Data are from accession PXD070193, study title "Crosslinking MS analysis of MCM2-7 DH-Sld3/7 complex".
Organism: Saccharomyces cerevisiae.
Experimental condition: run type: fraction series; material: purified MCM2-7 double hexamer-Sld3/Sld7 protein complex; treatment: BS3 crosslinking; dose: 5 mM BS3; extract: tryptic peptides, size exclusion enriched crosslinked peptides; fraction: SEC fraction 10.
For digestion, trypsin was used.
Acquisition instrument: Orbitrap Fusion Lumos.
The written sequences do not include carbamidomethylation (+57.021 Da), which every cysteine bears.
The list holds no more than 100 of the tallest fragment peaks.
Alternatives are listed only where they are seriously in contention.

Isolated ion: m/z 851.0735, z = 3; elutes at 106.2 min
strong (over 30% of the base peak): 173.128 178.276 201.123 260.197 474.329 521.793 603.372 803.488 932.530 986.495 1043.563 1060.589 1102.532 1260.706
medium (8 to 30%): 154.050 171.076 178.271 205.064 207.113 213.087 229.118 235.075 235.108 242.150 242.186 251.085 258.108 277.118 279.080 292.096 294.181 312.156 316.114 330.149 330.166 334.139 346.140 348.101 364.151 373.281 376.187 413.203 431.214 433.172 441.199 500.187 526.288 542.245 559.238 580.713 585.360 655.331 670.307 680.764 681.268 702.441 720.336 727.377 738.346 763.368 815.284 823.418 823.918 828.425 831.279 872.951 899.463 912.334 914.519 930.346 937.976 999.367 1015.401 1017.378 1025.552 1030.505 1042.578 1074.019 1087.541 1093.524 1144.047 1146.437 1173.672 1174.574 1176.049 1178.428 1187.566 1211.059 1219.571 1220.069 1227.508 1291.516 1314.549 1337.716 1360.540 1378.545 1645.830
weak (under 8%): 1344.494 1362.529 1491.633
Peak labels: 260.197 (y2); 373.281 (y3); 474.329 (y4); 603.372 (y5); 702.441 (y6); 803.488 (y7); 932.530 (y8); 1060.589 (y9); 1173.672 (y10); 1260.706 (y11); 1645.830 (y14); 823.418 (y14++); 872.951 (y15++); 1030.505 (y18++); 1074.019 (y19++); 1102.532 (y20++); 1176.049 (y21++); 1219.571 (y22++); 201.123 (b2); 1291.516 (b12); 1378.545 (b13); 1491.633 (b14); 242.186 (y2-H2O); 585.360 (y5-H2O); 914.519 (y8-H2O); 1042.578 (y9-H2O); 1043.563 (y9-NH3); 521.793 (y9-H2O++); 1093.524 (y20-H2O++); 1144.047 (y21-CH4SO++); 1187.566 (y22-CH4SO++); 1211.059 (y22-NH3++); 330.149 (b3-H2O); 1227.508 (b12-CH4SO); 1314.549 (b13-CH4SO); 1360.540 (b13-H2O); 173.128 (a2); 205.064 (M[Oxidation]G internal); 207.113 (SF-CO internal); 229.118 (EV internal); 235.075 (SM[Oxidation] internal); 235.108 (SF internal); 242.150 (LQ internal); 258.108 (QE internal); 292.096 (SM[Oxidation]G internal); 312.156 (ETV-H2O internal); 316.114 (GEE internal); 330.166 (ETV internal); 431.214 (TVET internal); 823.918 (y14++ isotope); 1220.069 (y22++ isotope)
Candidates:
1) ISM[Oxidation]GSGEEVSFESLQETVETLLK with a sodium ion in place of a proton (+21.982 Da) (unlocalised), probability 90%
Taxon: Saccharomyces cerevisiae